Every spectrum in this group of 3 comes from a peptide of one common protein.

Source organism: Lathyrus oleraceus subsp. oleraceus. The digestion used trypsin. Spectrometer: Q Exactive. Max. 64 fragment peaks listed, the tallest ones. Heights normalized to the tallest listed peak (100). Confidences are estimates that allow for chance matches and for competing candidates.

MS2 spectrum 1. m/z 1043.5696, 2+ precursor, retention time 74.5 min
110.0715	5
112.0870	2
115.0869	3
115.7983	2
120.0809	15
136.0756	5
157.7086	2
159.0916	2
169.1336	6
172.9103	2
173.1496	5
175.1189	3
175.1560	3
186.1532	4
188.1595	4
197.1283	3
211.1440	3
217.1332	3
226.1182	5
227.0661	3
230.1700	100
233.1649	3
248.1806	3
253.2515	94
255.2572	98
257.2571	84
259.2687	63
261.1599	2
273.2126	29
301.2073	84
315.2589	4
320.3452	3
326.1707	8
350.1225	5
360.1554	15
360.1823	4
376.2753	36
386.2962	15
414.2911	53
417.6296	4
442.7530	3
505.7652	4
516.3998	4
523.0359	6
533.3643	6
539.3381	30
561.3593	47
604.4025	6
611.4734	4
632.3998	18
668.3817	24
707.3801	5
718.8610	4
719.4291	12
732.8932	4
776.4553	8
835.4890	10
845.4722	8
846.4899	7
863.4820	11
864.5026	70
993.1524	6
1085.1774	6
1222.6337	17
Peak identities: 376.2753 y1 +K[+229.1629], 539.3381 y2 +Y, 668.3817 y3 +E, 864.5026 y5 +PV, 301.2073 b1 +[+229.1629]-A, 414.2911 b2 +I, 561.3593 b3 +F, 632.3998 b4 +A, 719.4291 b5 +S, 776.4553 b6 +G, 863.4820 b7 +S, 1222.6337 b10 +PFD, 846.4899 y5-H2O, 718.8610 y11-H2O++, 845.4722 b7-H2O, 273.2126 a1, 386.2962 a2, 533.3643 a3, 604.4025 a4, 835.4890 a7, 169.1336 internal PV-CO, 197.1283 internal PV, 233.1649 internal IF-CO, 261.1599 internal IF, 326.1707 internal PVE, 360.1554 internal PFD, 120.0809 Imm-F, 136.0756 Imm-Y, 230.1700 whole tag
Putative peptide: [+229.1629]-AIFASGSPFDPVEYK[+229.1629]
How sure: 99%

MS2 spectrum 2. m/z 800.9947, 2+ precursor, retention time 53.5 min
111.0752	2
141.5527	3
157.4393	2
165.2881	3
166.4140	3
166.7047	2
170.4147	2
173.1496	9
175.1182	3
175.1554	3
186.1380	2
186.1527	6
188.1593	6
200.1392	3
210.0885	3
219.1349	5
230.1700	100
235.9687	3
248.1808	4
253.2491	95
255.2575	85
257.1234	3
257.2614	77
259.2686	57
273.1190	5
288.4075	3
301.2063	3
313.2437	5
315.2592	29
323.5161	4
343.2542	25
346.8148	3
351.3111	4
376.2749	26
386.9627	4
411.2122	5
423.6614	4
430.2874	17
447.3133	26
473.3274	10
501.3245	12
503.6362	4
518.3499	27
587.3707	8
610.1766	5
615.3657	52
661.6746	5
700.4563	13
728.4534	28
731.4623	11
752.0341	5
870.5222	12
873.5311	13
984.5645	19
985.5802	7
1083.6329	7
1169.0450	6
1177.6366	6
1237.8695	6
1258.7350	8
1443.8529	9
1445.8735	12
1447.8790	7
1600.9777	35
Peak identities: 376.2749 y1 +K[+229.1629], 447.3133 y2 +A, 518.3499 y3 +A, 731.4623 y5 +NV, 873.5311 y7 +AA, 1258.7350 y11, 343.2542 b1 +[+229.1629]-I, 430.2874 b2 +S, 501.3245 b3 +A, 615.3657 b4 +N, 728.4534 b5 +I, 870.5222 b7 +AA, 984.5645 b8 +N, 1083.6329 b9 +V, 315.2592 a1, 473.3274 a3, 587.3707 a4, 700.4563 a5, 1600.9777 parent, 257.1234 internal AAN, 273.1190 internal SAN, 230.1700 whole tag
Putative peptide: [+229.1629]-ISANIAANVAAK[+229.1629]
How sure: 99%

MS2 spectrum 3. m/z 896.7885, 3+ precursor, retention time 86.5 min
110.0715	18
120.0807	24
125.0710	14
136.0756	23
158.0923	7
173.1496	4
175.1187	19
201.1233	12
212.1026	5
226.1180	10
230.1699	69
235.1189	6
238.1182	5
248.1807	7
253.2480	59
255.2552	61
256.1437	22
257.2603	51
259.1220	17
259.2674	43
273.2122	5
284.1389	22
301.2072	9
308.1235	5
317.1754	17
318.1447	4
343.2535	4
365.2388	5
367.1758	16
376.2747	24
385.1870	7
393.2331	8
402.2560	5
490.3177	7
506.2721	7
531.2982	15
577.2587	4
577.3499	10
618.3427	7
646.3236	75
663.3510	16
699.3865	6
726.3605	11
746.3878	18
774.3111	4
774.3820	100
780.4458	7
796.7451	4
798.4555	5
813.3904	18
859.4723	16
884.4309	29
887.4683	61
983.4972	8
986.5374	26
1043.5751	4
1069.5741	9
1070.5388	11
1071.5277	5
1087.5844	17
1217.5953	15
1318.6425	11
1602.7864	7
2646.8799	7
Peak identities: 175.1187 y1 +R, 506.2721 y4 +SLM, 726.3605 y6 +GY, 813.3904 y7 +S, 884.4309 y8 +A, 983.4972 y9 +V, 1070.5388 y10 +S, 1217.5953 y11 +F, 1318.6425 y12 +T, 301.2072 b1 +[+229.1629]-A, 402.2560 b2 +T, 531.2982 b3 +E, 646.3236 b4 +D, 774.3820 b5 +Q, 887.4683 b6 +L, 986.5374 b7 +V, 1087.5844 b8 +T, 158.0923 y1-NH3, 1069.5741 b8-H2O, 273.2122 a1, 746.3878 a5, 859.4723 a6, 201.1233 internal VT, 256.1437 internal PW-CO, 284.1389 internal PW, 308.1235 internal SGY, 367.1758 internal TPW-H2O, 385.1870 internal TPW, 120.0807 Imm-F, 136.0756 Imm-Y, 230.1699 whole tag
Putative peptide: [+229.1629]-ATEDQLVTPWTFSVASGYSLMR
How sure: 99%

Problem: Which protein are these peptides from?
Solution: Malic enzyme (KIW84_070459, A0A9D4ZTM9, Pisum sativum).

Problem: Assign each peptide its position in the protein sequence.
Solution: ATEDQLVTPWTFSVASGYSLMR (36-57), AIFASGSPFDPVEYK (495-509), ISANIAANVAAK (575-586).

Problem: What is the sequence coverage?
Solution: Coverage: 49 of 619 residues, 8%.